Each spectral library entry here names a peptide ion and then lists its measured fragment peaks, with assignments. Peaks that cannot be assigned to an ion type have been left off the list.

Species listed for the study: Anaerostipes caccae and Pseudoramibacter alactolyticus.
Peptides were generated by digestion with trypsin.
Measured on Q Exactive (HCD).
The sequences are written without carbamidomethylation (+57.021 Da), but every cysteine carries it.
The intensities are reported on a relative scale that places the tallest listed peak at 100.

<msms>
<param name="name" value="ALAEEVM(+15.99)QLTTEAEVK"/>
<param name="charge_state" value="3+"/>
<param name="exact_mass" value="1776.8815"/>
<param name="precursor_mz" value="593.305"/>
<mz_array>129.10 130.09 147.11 157.13 185.13 246.18 330.13 429.20 613.32 676.35 777.40 873.47 890.49 1001.51 1018.54</mz_array>
<intensity_array>55 20 18 98 56 26 23 16 20 38 100 18 28 16 21</intensity_array>
<ion>"y1-H2O" "y1-NH3" "y1" "a2" "b2" "y2" "internal AEE" "internal AEEV" "b6" "y6" "y7" "y8-NH3" "y8" "b9" "y9"</ion>
</msms>
Probability: 99%

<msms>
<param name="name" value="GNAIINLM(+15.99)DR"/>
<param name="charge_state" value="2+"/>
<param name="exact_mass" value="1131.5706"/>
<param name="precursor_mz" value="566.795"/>
<mz_array>86.10 87.06 172.07 175.12 243.11 600.31 664.30 713.40 777.39</mz_array>
<intensity_array>100 4 16 15 19 4 7 10 14</intensity_array>
<ion>"imm L/I" "imm N" "b2" "y1" "b3" "y5-CH4SO" "y5" "y6-CH4SO" "y6"</ion>
</msms>
Probability: 99%

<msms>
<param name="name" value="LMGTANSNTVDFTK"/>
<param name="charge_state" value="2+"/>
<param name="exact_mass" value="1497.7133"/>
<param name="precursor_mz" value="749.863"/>
<mz_array>104.05 129.10 147.11 159.08 217.14 245.13 248.16 385.19 395.23 510.26 590.29 609.33 710.37 824.41 911.44 1025.49 1096.51 1236.56 1254.60</mz_array>
<intensity_array>14 26 22 16 100 27 22 11 16 39 13 18 16 23 33 64 39 20 59</intensity_array>
<ion>"imm M" "y1-H2O" "y1" "internal GT" "a2" "b2" "y2" "b4-H2O" "y3" "y4" "y11-H2O^2" "y5" "y6" "y7" "y8" "y9" "y10" "y12-H2O" "y12"</ion>
</msms>
Probability: 99%

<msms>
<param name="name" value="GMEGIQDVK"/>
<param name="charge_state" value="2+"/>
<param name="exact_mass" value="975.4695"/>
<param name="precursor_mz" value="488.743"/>
<mz_array>72.08 84.04 84.08 86.10 101.07 102.06 104.05 129.10 130.09 143.12 147.11 161.07 171.11 189.07 244.09 246.18 318.11 361.21 472.24 659.37 788.41</mz_array>
<intensity_array>23 10 19 100 11 10 6 28 10 11 19 39 5 17 4 13 4 6 4 15 15</intensity_array>
<ion>"imm V" "imm E-H2O" "imm K-NH3" "imm L/I" "imm Q" "imm E" "imm M" "y1-H2O" "y1-NH3" "internal GI-CO" "y1" "a2" "internal GI" "b2" "internal QD" "y2" "b3" "y3" "y4-NH3" "y6" "y7"</ion>
</msms>
Probability: 99%